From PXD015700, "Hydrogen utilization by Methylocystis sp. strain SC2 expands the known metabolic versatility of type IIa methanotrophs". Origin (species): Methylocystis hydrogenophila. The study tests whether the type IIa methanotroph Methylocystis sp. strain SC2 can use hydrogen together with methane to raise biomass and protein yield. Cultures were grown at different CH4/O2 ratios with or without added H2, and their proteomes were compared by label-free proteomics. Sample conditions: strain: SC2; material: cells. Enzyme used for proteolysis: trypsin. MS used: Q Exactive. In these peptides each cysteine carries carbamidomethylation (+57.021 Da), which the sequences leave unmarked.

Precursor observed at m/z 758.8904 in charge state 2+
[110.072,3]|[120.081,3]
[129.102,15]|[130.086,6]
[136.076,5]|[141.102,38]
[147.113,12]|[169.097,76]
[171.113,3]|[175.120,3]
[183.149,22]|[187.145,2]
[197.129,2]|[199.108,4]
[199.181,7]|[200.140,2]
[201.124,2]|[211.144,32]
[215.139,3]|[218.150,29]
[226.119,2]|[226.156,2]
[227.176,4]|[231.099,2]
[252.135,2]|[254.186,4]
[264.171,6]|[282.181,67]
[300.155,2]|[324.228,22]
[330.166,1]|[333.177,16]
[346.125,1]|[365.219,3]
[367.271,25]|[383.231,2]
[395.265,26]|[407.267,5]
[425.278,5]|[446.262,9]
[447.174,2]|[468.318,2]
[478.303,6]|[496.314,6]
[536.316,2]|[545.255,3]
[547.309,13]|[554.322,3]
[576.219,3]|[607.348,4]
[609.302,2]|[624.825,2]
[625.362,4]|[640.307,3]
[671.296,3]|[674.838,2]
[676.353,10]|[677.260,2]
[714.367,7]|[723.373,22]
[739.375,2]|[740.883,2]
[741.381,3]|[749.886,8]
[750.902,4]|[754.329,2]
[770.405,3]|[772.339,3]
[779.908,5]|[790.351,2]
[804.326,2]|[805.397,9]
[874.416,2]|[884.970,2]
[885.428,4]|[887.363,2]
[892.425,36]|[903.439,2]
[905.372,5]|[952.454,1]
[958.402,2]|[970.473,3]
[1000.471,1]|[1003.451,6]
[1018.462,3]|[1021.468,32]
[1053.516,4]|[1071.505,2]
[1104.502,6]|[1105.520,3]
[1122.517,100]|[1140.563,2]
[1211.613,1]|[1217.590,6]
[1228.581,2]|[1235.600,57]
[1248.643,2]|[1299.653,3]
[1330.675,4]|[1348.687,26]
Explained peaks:
y1	147.113
y2	218.150
y3	333.177
y4	446.262
y5	547.309
y6	676.353
y7	805.397
y8	892.425
y9	1021.468
y10	1122.517
y11	1235.600
y12	1348.687
y13++	723.373
b2	169.097
b3	282.181
b4	395.265
b5	496.314
b9	970.473
y1-H2O	129.102
y1-NH3	130.086
y2-H2O	200.140
y2-NH3	201.124
y8-H2O	874.416
y9-H2O	1003.451
y10-H2O	1104.502
y11-H2O	1217.590
y11-H2O++	609.302
y12-H2O	1330.675
y13-H2O++	714.367
b3-H2O	264.171
b5-H2O	478.303
b6-H2O	607.348
b9-H2O	952.454
b10-H2O	1053.516
a2	141.102
a3	254.186
a4	367.271
a5	468.318
p-H2O++	749.886
int. PL-CO	183.149
int. LT-CO	187.145
int. LT-H2O	197.129
int. LL-CO	199.181
int. PL	211.144
int. LT	215.139
int. LL	227.176
int. TE	231.099
int. LDA	300.155
int. PLL	324.228
int. TLD	330.166
int. ESE	346.125
int. PLLT	425.278
int. TESE	447.174
int. PLLTE	554.322
Leading candidate: APLLTESEETLDAK
Confidence: 99%
Formula: C65H109N15O26; Error: -0.4 ppm; Matched intensity: 87%; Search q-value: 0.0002